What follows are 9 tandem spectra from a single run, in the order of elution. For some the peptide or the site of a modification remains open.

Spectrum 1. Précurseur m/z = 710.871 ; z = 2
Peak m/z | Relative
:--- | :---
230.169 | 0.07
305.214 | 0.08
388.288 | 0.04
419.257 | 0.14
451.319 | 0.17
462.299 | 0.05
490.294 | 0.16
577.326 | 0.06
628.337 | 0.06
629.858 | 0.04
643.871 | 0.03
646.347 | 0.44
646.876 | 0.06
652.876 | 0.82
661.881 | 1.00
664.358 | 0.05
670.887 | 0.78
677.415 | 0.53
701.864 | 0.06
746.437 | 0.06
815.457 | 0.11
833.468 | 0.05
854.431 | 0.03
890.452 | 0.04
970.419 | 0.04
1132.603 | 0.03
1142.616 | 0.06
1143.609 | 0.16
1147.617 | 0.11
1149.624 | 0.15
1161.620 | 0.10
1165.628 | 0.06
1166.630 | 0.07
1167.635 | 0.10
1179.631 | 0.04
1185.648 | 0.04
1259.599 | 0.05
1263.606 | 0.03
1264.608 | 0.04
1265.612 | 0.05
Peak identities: 305.214 [whole tag], 419.257 [b1+], 451.319 [y1+], 462.299 [a2+], 490.294 [b2+], 577.326 [b3+], 646.347 [b4-H3PO4+], 661.881 [prec-H3PO4++], 677.415 [y3+], 701.864 [prec-H2O++], 746.437 [y4-H3PO4+], 833.468 [y5-H3PO4+], 970.419 [b6+]
Proposed peptides:
1) [+304.2071]-NASS[+79.9663]PEK[+304.2071]	0.99

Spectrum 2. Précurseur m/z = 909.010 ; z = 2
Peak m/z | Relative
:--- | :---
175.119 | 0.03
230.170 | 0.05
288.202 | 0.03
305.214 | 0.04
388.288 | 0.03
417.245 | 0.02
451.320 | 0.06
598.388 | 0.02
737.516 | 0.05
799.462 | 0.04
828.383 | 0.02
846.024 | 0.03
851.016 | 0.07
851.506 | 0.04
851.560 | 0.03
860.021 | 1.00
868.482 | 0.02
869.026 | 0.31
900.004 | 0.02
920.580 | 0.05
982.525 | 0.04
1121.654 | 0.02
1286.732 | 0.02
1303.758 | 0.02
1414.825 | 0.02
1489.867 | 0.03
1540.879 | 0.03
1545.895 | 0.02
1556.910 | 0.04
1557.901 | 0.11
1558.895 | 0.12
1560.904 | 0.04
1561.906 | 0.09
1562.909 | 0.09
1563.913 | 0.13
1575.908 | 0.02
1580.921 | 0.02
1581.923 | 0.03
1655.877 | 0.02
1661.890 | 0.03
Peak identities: 305.214 [whole tag], 451.320 [y1+], 598.388 [y2+], 737.516 [b1+], 799.462 [y4+], 851.560 [b2+], 860.021 [prec-H3PO4++], 868.482 [y5-H3PO4+], 900.004 [prec-H2O++], 920.580 [b3-H3PO4+], 982.525 [y6-H3PO4+], 1121.654 [b5-H3PO4+]
Proposed peptides:
1) [+304.2071]-K[+304.2071]NS[+79.9663]SNFK[+304.2071]	0.98

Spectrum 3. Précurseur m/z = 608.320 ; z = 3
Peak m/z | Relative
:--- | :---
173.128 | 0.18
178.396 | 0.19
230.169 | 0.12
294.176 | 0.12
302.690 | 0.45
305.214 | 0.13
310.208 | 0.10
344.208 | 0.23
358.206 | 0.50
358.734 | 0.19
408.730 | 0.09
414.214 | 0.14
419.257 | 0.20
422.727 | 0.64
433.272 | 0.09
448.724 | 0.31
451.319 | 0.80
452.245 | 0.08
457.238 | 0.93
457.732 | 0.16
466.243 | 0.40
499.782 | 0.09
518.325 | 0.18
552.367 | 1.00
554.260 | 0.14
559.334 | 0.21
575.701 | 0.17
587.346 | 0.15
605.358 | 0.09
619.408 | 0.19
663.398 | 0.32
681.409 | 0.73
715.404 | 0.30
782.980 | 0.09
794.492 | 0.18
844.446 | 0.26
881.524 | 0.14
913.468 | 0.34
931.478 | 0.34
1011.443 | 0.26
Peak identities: 305.214 [whole tag], 419.257 [b1+], 451.319 [y1+], 518.325 [b2+], 552.367 [y2+], 587.346 [b3-H3PO4+], 663.398 [y3-H2O+], 681.409 [y3+], 715.404 [b4-H3PO4+], 794.492 [y4+], 844.446 [b5-H3PO4+], 881.524 [y5+], 931.478 [b6-H3PO4+], 1011.443 [b6-H2O+]
Proposed peptides:
1) [+304.2071]-NVS[+79.9663]QESLETK[+304.2071]	0.99

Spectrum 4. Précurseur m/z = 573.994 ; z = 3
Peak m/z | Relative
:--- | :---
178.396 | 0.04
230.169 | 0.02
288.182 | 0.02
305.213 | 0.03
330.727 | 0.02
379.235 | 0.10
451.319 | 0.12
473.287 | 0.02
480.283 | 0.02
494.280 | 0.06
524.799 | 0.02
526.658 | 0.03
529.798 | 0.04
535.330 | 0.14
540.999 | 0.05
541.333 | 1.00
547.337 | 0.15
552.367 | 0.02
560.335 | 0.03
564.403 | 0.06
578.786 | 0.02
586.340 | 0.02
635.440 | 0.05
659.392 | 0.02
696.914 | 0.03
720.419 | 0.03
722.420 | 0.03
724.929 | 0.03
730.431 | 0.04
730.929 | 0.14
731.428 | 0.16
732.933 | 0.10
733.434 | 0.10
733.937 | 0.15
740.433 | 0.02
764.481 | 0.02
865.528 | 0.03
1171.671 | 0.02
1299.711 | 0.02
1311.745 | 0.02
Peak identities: 288.182 [b2++], 305.213 [whole tag], 379.235 [b4-H3PO4++], 451.319 [y1+], 494.280 [b6-H3PO4++], 529.798 [b7-H3PO4++], 541.333 [prec-H3PO4+++], 564.403 [y2+], 578.786 [b7++], 586.340 [b8-H3PO4++], 635.440 [y3+], 764.481 [y4+], 865.528 [y5+], 1171.671 [b8-H3PO4+]
Proposed peptides:
1) [+304.2071]-RNLS[+79.9663]TEALK[+304.2071]	0.99

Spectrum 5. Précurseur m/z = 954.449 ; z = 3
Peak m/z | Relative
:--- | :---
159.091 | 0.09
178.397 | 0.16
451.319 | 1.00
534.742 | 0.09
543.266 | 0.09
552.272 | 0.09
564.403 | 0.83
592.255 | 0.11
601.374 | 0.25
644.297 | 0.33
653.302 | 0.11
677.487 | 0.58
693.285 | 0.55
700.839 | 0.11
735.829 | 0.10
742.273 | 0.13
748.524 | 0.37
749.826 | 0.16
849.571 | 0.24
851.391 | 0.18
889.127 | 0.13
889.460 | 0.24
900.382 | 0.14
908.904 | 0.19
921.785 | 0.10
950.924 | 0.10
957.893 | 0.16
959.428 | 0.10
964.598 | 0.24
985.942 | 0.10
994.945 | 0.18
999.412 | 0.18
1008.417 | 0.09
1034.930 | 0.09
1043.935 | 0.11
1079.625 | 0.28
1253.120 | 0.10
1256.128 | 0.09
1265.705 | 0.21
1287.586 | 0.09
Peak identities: 159.091 [imm W], 451.319 [y1+], 534.742 [b7-H3PO4++], 564.403 [y2+], 592.255 [b8-H3PO4++], 601.374 [b3-H3PO4+], 677.487 [y3+], 693.285 [b10-H3PO4++], 742.273 [b10++], 748.524 [y4+], 749.826 [b11-H3PO4++], 849.571 [y5+], 900.382 [b13-H3PO4++], 921.785 [prec-H3PO4+++], 957.893 [b14-H3PO4++], 964.598 [y6+], 1008.417 [b15-H3PO4++], 1043.935 [b16-H3PO4++], 1079.625 [y7+], 1265.705 [y8+]
Proposed peptides:
1) [+304.2071]-RGT[+79.9663]GQS[+79.9663]DDSDIWDDTALIK[+304.2071]	0.80
2) [+304.2071]-RGTGQS[+79.9663]DDS[+79.9663]DIWDDTALIK[+304.2071]	0.10
Same sequence; the site is what is uncertain.

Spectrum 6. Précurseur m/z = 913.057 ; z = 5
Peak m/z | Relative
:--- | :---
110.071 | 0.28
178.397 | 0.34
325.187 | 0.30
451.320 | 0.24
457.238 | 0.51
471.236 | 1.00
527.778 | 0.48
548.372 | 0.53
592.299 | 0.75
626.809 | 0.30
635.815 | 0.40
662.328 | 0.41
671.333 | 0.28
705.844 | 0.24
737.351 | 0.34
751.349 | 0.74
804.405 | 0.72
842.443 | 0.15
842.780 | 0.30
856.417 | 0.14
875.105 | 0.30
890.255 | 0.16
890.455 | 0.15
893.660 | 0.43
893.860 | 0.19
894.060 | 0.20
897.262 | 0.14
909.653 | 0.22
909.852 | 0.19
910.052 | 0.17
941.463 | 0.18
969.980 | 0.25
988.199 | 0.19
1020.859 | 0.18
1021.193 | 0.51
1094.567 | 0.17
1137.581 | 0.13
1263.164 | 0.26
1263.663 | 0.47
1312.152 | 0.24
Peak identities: 110.071 [imm H], 325.187 [int(PLN)], 451.320 [y1+], 471.236 [b6++], 527.778 [b7++], 548.372 [y2+], 592.299 [b8++], 626.809 [b9-H2O++], 635.815 [b9++], 662.328 [b10-H2O++], 671.333 [b10++], 751.349 [b11++], 804.405 [b5+], 856.417 [b13++], 875.105 [y20+++], 909.653 [prec-NH3^5], 909.852 [prec-NH3^5 isotope], 910.052 [prec-NH3^5 2nd isotope], 941.463 [b6+], 969.980 [b15++], 1020.859 [y24+++], 1021.193 [y24+++ isotope], 1263.164 [y20-H3PO4++], 1263.663 [y20-H3PO4++ isotope], 1312.152 [y20++]
Proposed peptides:
1) [+304.2071]-EGPTDHLESAC[+57.0215]PLNLPLQNNHTAADMYLSPVRS[+79.9663]PK[+304.2071]	0.40
2) [+304.2071]-EGPTDHLESAC[+57.0215]PLNLPLQNNHTAADMY[+79.9663]LSPVRSPK[+304.2071]	0.30
3) [+304.2071]-EGPTDHLESAC[+57.0215]PLNLPLQNNHTAADMYLS[+79.9663]PVRSPK[+304.2071]	0.15
4) something else	0.15
Same sequence; the site is what is uncertain.

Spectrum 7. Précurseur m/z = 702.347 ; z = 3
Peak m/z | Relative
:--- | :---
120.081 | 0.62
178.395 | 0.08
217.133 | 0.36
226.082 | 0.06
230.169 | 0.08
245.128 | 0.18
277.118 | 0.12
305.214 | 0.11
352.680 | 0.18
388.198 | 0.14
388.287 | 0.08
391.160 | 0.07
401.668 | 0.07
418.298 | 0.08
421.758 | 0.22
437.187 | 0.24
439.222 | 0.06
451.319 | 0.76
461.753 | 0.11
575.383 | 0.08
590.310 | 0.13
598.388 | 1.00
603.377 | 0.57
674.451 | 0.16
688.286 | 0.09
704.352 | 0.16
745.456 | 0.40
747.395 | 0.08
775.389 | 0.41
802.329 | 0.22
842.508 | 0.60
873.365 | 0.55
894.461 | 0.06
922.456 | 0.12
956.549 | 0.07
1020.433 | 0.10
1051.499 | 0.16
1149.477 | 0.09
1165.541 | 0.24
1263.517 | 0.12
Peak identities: 120.081 [imm F], 217.133 [int(PF-CO)], 245.128 [int(PF)], 277.118 [int(FE)], 305.214 [whole tag], 391.160 [int(FEN)], 421.758 [y4++], 451.319 [y1+], 590.310 [b3-H3PO4+], 598.388 [y2+], 688.286 [b3+], 704.352 [b4-H3PO4+], 745.456 [y3+], 775.389 [b5-H3PO4+], 802.329 [b4+], 842.508 [y4+], 873.365 [b5+], 922.456 [b6-H3PO4+], 956.549 [y5+], 1020.433 [b6+], 1051.499 [b7-H3PO4+], 1149.477 [b7+], 1165.541 [b8-H3PO4+], 1263.517 [b8+]
Proposed peptides:
1) [+304.2071]-S[+79.9663]TDNAFENPFFK[+304.2071]	0.80
2) [+304.2071]-ST[+79.9663]DNAFENPFFK[+304.2071]	0.15
Same sequence; the site is what is uncertain.

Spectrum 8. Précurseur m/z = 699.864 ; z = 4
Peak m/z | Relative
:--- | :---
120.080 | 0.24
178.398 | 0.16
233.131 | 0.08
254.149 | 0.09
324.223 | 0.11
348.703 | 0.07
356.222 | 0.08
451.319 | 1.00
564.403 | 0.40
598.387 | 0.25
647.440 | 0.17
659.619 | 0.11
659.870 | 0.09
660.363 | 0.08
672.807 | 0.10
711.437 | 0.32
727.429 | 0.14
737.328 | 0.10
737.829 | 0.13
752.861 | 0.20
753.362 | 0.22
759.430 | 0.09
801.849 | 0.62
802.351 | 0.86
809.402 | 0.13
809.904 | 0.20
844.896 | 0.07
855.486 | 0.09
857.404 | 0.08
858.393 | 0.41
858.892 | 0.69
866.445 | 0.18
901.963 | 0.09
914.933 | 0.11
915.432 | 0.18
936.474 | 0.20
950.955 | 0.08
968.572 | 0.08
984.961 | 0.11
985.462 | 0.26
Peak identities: 324.223 [y3-CH4SO++], 356.222 [y3++], 451.319 [y1+], 564.403 [y2+], 647.440 [y3-CH4SO+], 672.807 [b9++], 711.437 [y3+], 737.328 [b10++], 737.829 [b10++ isotope], 752.861 [b11-H3PO4++], 753.362 [b11-H3PO4++ isotope], 801.849 [b11++], 802.351 [b11++ isotope], 809.402 [b12-H3PO4++], 809.904 [b12-H3PO4++ isotope], 858.393 [b12++], 858.892 [b12++ isotope], 914.933 [b13++], 915.432 [b13++ isotope], 968.572 [y6+], 984.961 [b15-H2O++], 985.462 [b15-NH3++]
Proposed peptides:
1) [+304.2071]-S[+79.9663]NSGRELTDEEILASVM[+15.9949]IK[+304.2071]	0.45
2) [+304.2071]-SNS[+79.9663]GRELTDEEILASVM[+15.9949]IK[+304.2071]	0.25
3) [+304.2071]-SNSGRELT[+79.9663]DEEILASVM[+15.9949]IK[+304.2071]	0.15
Same sequence; the site is what is uncertain.

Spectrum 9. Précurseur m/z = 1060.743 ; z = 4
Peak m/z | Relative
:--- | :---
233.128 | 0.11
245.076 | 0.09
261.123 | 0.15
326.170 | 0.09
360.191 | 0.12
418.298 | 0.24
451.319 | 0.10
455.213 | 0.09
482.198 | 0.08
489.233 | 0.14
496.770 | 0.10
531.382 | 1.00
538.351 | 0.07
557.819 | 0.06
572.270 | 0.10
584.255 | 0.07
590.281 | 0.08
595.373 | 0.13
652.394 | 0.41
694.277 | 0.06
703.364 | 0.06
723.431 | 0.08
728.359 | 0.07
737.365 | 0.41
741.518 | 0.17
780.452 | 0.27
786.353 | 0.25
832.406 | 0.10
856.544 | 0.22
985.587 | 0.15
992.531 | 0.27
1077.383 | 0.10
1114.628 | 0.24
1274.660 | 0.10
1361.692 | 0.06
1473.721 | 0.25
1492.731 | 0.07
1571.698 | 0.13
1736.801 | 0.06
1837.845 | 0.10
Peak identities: 233.128 [int(PY-CO)], 245.076 [int(DE)], 261.123 [int(PY)], 326.170 [int(PLD)], 360.191 [int(PYV)], 418.298 [b1+], 451.319 [y1+], 455.213 [int(PLDE)], 489.233 [int(PYVE)], 496.770 [y8++], 531.382 [b2+], 538.351 [y2+], 584.255 [int(PLDEE)], 590.281 [int(PYVET)], 595.373 [y3+], 652.394 [y4+], 703.364 [int(PYVETL)], 723.431 [y5+], 737.365 [y15-H3PO4++], 741.518 [b4+], 780.452 [y6+], 786.353 [y15++], 856.544 [b5+], 985.587 [b6+], 992.531 [y8+], 1114.628 [b7+], 1274.660 [b8+], 1361.692 [b9+], 1473.721 [y15-H3PO4+], 1492.731 [b10+], 1571.698 [y15+], 1736.801 [b12+], 1837.845 [b13+]
Proposed peptides:
1) [+304.2071]-LIPLDEEC[+57.0215]SMDETPYVETLEPGGSGGS[+79.9663]PDGAGGSK[+304.2071]	0.75
2) [+304.2071]-LIPLDEEC[+57.0215]SMDETPYVETLEPGGS[+79.9663]GGSPDGAGGSK[+304.2071]	0.20
Same sequence; the site is what is uncertain.

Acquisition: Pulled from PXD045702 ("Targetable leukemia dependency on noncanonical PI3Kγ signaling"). The sample originates from Homo sapiens. The study examines the dependency of acute leukemia cells on noncanonical PI3Kγ signaling, including PAK1 as a substrate, and the effects of the PI3Kγ inhibitor eganelisib. These runs are two injections of one TMTpro-18plex multiplexed phosphopeptide-enriched sample, so the conditions are mixed within each run. Urea lysis, reduction/alkylation, LysC/trypsin digestion, TMTpro-18plex labelling, Fe-NTA phosphopeptide enrichment (mini-phos), StageTip desalting; nanoLC on Accucore C18 column, Orbitrap Fusion Lumos with FAIMSpro, high-resolution MS2. Recorded for this sample: extract: phosphopeptide enrichment (Fe-NTA). Proteolytic enzyme: trypsin. Instrument: Orbitrap Fusion Lumos, HCD.